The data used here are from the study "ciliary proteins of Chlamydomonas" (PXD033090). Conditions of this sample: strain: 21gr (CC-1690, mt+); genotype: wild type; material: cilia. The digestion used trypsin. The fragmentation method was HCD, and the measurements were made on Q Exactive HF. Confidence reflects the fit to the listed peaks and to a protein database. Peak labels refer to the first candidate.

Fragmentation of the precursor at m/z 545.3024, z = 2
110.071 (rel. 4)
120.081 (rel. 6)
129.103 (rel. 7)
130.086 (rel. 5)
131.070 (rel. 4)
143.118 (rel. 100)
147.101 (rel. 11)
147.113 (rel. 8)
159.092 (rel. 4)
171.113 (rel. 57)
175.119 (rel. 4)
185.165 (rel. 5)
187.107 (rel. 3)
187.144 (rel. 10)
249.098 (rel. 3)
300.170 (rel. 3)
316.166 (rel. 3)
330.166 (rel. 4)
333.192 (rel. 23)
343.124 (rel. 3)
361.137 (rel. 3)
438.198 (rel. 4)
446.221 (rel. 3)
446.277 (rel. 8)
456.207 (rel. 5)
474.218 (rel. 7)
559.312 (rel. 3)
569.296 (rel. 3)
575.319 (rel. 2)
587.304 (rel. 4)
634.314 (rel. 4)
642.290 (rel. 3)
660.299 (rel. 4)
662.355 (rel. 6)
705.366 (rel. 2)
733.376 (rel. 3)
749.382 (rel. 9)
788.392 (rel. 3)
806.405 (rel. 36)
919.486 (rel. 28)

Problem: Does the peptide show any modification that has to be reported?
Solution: Modifications to report: none.

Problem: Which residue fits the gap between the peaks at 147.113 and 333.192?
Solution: The gap is 186.079, which matches tryptophan (W), residue mass 186.079.

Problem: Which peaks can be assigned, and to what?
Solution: 147.113 (y1 +K), 333.192 (y2 +W), 446.277 (y3 +L), 575.319 (y4 +E), 662.355 (y5 +S), 749.382 (y6 +S), 806.405 (y7 +G), 919.486 (y8 +L), 171.113 (b2 +AV), 129.103 (y1-H2O), 130.086 (y1-NH3), 316.166 (y2-NH3), 788.392 (y7-H2O), 143.118 (a2), 300.170 (internal LW), 330.166 (internal SEL), 361.137 (internal GSSE), 159.092 (imm W)

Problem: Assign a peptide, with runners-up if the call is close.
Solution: AVLGSSELWK (confidence 99%)

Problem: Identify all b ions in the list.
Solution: b2.

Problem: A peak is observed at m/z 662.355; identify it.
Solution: Peak m/z 662.355 -> y5: the last 5 residues (SELWK), charge 1+.